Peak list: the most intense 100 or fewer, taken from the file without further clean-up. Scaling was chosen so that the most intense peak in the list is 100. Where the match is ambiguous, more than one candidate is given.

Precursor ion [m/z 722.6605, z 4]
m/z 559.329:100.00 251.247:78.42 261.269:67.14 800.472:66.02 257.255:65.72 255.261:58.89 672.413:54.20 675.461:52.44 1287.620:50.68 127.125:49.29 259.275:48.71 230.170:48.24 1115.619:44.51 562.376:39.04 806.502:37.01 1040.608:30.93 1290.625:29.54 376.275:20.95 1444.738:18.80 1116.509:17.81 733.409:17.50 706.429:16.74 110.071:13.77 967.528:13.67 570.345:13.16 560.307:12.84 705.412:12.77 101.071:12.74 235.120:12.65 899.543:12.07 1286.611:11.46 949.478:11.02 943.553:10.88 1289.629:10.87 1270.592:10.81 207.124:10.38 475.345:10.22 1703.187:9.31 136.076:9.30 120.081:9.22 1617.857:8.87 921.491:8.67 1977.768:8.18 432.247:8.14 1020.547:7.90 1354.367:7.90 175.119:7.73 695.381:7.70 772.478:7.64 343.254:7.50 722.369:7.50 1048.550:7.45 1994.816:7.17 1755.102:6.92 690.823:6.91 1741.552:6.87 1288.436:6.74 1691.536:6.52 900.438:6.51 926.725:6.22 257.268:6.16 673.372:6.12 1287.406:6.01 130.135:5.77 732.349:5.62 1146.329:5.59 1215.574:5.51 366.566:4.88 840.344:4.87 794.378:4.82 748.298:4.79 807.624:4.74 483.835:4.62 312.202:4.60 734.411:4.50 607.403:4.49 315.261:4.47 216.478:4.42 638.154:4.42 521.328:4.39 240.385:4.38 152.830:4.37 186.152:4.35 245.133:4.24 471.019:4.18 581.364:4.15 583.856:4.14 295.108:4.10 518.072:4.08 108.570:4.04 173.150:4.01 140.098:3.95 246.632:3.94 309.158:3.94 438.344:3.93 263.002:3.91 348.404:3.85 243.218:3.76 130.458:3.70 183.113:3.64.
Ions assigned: y1 +K[+229.1629] = 376.275, y2 +V = 475.345, y3 +S = 562.376, y4 +L = 675.461, y5 +M = 806.502, y6 +H = 943.553, y7 +P = 1040.608, b1 +[+229.1629]-L = 343.254, b3 +TD = 559.329, b4 +I = 672.413, b5 +Q = 800.472, b6 +V = 899.543, b8 +TD = 1115.619, a1 = 315.261, a5 = 772.478, int PDK[+229.1629] = 570.345, int PDK[+229.1629]Y = 733.409, Q immonium = 101.071, H immonium = 110.071, Y immonium = 136.076, cleaved tag = 230.170, tag reporter = 127.125, tag reporter = 130.135, int PDK[+229.1629]Y isotope = 734.411
Proposed sequence: [+229.1629]-LTDIQVTDPDK[+229.1629]YPHMLSVK[+229.1629]
Assignment confidence: 0.99
PTMs: a TMT 6/10/11-plex tag on the N-terminus, a TMT 6/10/11-plex tag on K11 and a TMT 6/10/11-plex tag on K19
Chemical formula: C122[13C]12H218N27[15N]3O37S
Matched intensity: 43%
Cleavages seen: 13 of 18
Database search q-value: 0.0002
Source protein: U6 snRNA-associated Sm-like protein LSm2 (MGAL_10B001375, A0A8B6G5B6)
Residues: 39-57
Protein's organism: Mytilus galloprovincialis
Measured neutral mass: 2886.613 Da
Residues whose order the peaks leave open: T2-D3, T7-D8, P9-Y12
Further peaks fit a co-eluting peptide: [+229.1629]-VSEQFTAMFR, charge 2, m/z 722.88; its peaks: y1 = 175.119, b4 = 673.372, y7 = 900.438, b6 = 921.491, y9 = 1116.509

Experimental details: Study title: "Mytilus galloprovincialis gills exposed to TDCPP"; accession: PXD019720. The sample was prepared from Mytilus galloprovincialis. The sample: run type: fraction series; material: gills; mixed conditions: control, solvent control (acetone) and TDCPP 10 µg/L at 7 and 28 days; extract: high pH reversed-phase peptide fraction; fraction: fraction 6. Digest: trypsin. Source instrument: LTQ Orbitrap Elite.